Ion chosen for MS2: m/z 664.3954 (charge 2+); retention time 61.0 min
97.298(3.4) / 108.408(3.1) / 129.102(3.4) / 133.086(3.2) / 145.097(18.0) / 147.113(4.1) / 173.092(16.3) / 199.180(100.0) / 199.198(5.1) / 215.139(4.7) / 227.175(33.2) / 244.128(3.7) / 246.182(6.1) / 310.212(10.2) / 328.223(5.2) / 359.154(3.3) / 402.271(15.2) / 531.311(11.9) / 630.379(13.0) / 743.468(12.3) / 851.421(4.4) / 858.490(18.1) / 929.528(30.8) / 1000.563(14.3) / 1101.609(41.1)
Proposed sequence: LITAADLVEGVVK
Confidence: high
Lower-ranked matches: nothing close
Mods: none
Elemental formula: C60H106N14O19
Calculated monoisotopic mass: 1326.7759 Da
Error: +0.3 ppm
Bonds covered: 10 of 12
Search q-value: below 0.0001
Protein: Tyrosine--tRNA ligase (tyrS, B8GWL9)
Residues the ladder does not order: G10-V11
Annotated peaks: {"147.11": "y1", "246.18": "y2", "402.27": "y4", "531.31": "y5", "630.38": "y6", "743.47": "y7", "858.49": "y8", "929.53": "y9", "1000.56": "y10", "1101.61": "y11", "227.18": "b2", "328.22": "b3", "129.10": "y1-H2O", "310.21": "b3-H2O", "199.18": "a2", "145.10": "internal TA-CO", "173.09": "internal TA", "215.14": "internal IT", "244.13": "internal TAA", "359.15": "internal TAAD"}

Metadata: This sample is of Caulobacter vibrioides origin. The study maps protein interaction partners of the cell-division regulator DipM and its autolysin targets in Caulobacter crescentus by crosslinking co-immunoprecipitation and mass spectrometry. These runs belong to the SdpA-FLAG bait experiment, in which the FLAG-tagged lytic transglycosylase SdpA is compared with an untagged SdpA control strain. Proteolytic enzyme: trypsin. MS2 spectra: HCD, acquired on Q Exactive Plus.